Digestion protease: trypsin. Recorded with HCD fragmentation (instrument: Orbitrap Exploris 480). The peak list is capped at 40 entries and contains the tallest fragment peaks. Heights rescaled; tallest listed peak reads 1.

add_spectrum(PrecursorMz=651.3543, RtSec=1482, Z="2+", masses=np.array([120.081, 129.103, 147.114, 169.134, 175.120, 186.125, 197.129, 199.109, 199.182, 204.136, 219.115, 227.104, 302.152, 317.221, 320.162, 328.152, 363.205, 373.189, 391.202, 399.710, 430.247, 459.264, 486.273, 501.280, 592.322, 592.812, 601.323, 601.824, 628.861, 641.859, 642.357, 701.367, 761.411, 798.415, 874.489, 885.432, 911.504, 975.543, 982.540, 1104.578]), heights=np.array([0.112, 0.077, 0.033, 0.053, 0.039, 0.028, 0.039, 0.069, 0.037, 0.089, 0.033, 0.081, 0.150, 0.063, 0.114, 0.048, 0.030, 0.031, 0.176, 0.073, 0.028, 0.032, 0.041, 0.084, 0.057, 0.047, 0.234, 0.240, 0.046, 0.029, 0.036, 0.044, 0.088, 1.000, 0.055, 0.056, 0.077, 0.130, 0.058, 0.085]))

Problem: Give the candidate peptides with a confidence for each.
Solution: ATFALPAEAPSAR [0.90]

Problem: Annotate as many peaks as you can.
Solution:
120.081	imm. F
175.120	y1
219.115	int. FA
302.152	b3-H2O
320.162	b3
363.205	a4
373.189	b4-H2O
391.202	b4
399.710	y8^2
430.247	y4
486.273	b5-H2O
501.280	y5
642.357	precursor-H2O^2
701.367	y7
798.415	y8
911.504	y9
982.540	y10

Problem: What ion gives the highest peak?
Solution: The ion y8 accounts for m/z 798.415: the last 8 residues (PAEAPSAR), charge 1+.

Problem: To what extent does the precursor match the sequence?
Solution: The m/z should be 651.3461 in theory, so the error is +12.7 ppm.

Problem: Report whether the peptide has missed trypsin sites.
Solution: None present.

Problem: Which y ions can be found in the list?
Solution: y1, y4, y5, y7, y8, y9 and y10.